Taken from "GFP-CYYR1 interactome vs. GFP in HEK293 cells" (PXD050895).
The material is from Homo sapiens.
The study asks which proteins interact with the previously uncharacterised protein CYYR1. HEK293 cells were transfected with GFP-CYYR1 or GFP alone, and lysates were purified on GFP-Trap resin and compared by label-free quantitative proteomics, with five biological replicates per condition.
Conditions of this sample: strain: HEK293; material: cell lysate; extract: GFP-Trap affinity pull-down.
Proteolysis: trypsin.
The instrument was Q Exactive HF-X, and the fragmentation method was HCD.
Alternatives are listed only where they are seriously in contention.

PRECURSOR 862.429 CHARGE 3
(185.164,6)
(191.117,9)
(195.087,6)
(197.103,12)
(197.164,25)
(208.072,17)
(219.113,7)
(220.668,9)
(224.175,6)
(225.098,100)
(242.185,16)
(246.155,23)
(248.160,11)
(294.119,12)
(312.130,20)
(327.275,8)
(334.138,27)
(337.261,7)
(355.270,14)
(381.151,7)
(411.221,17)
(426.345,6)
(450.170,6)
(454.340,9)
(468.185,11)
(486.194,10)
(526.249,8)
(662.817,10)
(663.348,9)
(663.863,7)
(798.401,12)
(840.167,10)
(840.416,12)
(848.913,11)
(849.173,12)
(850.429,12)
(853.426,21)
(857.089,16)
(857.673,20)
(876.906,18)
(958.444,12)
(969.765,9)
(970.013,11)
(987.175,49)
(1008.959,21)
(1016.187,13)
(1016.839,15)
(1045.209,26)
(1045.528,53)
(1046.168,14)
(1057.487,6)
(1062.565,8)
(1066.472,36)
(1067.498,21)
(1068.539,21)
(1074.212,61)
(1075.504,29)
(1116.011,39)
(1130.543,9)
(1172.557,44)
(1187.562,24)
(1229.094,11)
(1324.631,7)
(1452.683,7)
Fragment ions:
mz,ion
1172.557,y23++
1116.011,y22++
1066.472,y21++
1187.562,y12
1008.959,y20++
876.906,y18++
411.221,y3
242.185,b2
355.270,b3
958.444,y19++
798.401,y7
248.160,y2
1229.094,y24++
662.817,y13++
454.340,b4
1130.543,y11
526.249,y4
327.275,a3
1324.631,y13
337.261,b3-H2O
1452.683,y15
224.175,b2-H2O
426.345,a4
Likeliest peptide: KIIVDTYGGWGAHGGGAFSGKDYTK (0.99)
Modified residues: none
Elemental formula: C118H173N31O35
Theoretical neutral mass: 2584.2710 Da
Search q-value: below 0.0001
Neutral mass: 2584.265 Da
Residues whose order the peaks leave open: G8-W10, G11-A12, G15-F18, S19-K21, T24-K25